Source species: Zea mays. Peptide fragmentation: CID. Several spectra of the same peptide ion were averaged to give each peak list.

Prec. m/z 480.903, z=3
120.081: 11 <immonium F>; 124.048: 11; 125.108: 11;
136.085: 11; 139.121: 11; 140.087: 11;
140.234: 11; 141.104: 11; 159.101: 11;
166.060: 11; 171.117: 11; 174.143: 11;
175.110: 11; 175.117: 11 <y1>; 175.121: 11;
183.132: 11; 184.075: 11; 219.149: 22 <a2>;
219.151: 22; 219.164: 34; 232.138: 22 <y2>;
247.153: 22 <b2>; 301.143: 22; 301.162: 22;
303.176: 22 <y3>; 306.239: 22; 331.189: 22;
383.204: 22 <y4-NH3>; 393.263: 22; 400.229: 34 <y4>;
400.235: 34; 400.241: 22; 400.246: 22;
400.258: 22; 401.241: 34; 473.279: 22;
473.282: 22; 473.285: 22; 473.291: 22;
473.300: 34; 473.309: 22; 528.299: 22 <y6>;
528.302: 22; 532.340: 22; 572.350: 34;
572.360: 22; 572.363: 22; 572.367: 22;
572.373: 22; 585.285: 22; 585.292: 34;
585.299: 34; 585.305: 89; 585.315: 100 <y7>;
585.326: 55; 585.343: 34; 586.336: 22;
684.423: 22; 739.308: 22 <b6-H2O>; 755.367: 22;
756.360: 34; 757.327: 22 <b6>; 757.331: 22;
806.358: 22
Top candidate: VFFDM[Oxidation]TVGGAPAGR (high, 99%)
Modified residues: oxidation on M5
Formula: C64H97N17O19S
Matched intensity: 22%
Backbone bonds with an ion: 8 of 13
Taxon: Zea mays
Residues the ladder does not order: V1-F2, F3-T6, G9-A10